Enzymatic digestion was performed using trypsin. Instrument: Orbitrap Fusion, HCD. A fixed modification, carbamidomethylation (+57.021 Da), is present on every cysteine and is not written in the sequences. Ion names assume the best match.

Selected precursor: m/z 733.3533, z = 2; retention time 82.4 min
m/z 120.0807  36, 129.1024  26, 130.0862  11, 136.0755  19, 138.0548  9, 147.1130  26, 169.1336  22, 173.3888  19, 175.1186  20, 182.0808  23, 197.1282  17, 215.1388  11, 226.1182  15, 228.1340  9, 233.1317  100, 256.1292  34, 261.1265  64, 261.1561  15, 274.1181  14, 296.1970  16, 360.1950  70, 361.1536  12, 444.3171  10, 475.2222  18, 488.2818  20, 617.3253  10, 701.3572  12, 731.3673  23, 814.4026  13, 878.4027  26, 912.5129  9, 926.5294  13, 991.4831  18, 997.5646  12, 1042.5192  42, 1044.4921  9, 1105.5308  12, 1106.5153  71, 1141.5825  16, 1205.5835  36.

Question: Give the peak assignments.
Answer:
y(1) +K 147.1130
y(2) +N 261.1561
y(5) +GGL 488.2818
y(6) +E 617.3253
y(7) +N 731.3673
y(8) +M(ox) 878.4027
y(9) +L 991.4831
y(10) +D 1106.5153
y(11) +V 1205.5835
b(2) +M(ox)L 261.1265
b(3) +V 360.1950
b(4) +D 475.2222
y(1)-H2O 129.1024
y(1)-NH3 130.0862
y(8)-CH4SO 814.4026
y(10)-CH4SO 1042.5192
y(11)-CH4SO 1141.5825
b(2)-CH4SO 197.1282
b(3)-CH4SO 296.1970
a(2) 233.1317
parent-CH4SO 2+ 701.3572
internal LN 228.1340

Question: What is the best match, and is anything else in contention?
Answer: M(ox)LVDLM(ox)NEGGLNK (confidence 99%)

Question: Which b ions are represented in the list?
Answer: b2, b3 and b4.